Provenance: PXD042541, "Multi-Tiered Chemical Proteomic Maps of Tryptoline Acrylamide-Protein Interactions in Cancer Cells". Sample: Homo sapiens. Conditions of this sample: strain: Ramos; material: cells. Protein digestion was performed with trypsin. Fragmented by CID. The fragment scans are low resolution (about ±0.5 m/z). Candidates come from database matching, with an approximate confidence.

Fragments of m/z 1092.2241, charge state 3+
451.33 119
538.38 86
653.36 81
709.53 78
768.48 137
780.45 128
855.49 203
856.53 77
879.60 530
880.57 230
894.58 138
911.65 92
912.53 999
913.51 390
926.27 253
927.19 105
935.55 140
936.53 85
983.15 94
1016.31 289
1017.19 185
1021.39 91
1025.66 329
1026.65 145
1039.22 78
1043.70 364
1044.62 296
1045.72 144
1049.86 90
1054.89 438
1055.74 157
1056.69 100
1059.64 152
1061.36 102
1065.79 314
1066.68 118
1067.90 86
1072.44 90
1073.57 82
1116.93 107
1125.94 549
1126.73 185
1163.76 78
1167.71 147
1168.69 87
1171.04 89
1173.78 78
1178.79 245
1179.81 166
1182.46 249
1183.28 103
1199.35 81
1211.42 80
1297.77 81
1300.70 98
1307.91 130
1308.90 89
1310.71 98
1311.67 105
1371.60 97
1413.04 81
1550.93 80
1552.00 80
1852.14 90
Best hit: (+304.21)-QYLAVWIEDQNWQEAALGSDDSK(+304.21)
Estimated confidence: confident
Calculated monoisotopic mass: 3273.6439 Da; Protein match: Signal transducer and activator of transcription 2 (STAT2, P52630); Position in protein: 33-55; Protein's organism: Homo sapiens; Measured neutral mass: 3273.650 Da; Order not fixed by the main ion series: Q1-L3, D9-Q10, N11-W12, Q13-E14
Matched peaks: y1 at 451.33; y2 at 538.38; y3 at 653.36; b3 at 709.53; y4 at 768.48; b4 at 780.45; y5 at 855.49; y5+i at 856.53; b5 at 879.60; b5+i at 880.57; y6-H2O at 894.58; y6 at 912.53; y6+i at 913.51; b12²⁺ at 926.27; y7 at 1025.66; y7+i at 1026.65; b14²⁺ at 1054.89; b6 at 1065.79; b6+i at 1066.68; b16²⁺ at 1125.94; y9 at 1167.71; y9+i at 1168.69; b7 at 1178.79; b7+i at 1179.81; b17²⁺ at 1182.46; b8 at 1307.91; b8+i at 1308.90; b20²⁺ at 1311.67; b22²⁺ or y22-H2O²⁺ at 1413.04; b10 at 1550.93; b10+i at 1552.00